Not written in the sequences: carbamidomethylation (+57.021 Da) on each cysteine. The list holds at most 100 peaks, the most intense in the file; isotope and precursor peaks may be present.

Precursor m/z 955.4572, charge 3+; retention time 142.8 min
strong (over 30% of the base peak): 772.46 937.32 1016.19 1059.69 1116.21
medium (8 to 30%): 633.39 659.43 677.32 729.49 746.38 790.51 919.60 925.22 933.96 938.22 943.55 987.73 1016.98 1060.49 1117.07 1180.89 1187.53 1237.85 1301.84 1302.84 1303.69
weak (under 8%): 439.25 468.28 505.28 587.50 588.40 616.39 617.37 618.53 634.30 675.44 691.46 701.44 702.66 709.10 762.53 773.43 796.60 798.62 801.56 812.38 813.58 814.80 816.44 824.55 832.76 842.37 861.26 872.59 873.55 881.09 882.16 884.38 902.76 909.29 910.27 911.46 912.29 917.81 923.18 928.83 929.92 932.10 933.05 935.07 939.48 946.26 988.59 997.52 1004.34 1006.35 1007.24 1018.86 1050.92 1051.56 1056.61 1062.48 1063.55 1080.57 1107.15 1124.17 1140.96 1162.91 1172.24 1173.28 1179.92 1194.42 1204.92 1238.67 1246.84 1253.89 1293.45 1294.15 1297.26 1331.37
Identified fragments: b4 at 505.28, b6-H2O at 729.49, y8 at 812.38, y9 at 925.22, y19++ at 987.73, y20++ at 1016.19, y21++ at 1059.69, y10 at 1062.48, y22++ at 1116.21, y23++ at 1180.89, b22++ or b11-NH3 at 1187.53, y24++ or b23++ at 1237.85, y25++ at 1302.84
Suggested sequence: IFEN(deam)EISGPESIVVDGDHIYTGTADGK (prob. 0.85)
PTMs: deamidation on N4; Monoisotopic mass: 2863.3400 Da; Mass error: +3.4 ppm; Precursor neutral mass: 2863.350 Da; Residues the ladder does not order: I1-F2, E3-N4, P9-D17, Y20-K27

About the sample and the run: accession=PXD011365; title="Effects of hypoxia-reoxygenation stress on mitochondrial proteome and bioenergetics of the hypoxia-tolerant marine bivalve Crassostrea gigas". Species sampled: Magallana gigas. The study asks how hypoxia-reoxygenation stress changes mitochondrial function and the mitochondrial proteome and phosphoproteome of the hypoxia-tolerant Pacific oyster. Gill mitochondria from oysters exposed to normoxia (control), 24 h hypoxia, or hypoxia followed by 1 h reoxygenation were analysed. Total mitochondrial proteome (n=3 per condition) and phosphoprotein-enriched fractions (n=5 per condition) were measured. Recorded for this sample: material: gill mitochondria; extract: phosphoprotein-enriched mitochondrial proteins. Protease for the digest: trypsin. For these spectra the fragmentation method was CID. Fragments were measured at unit resolution, so match them within 0.5 m/z.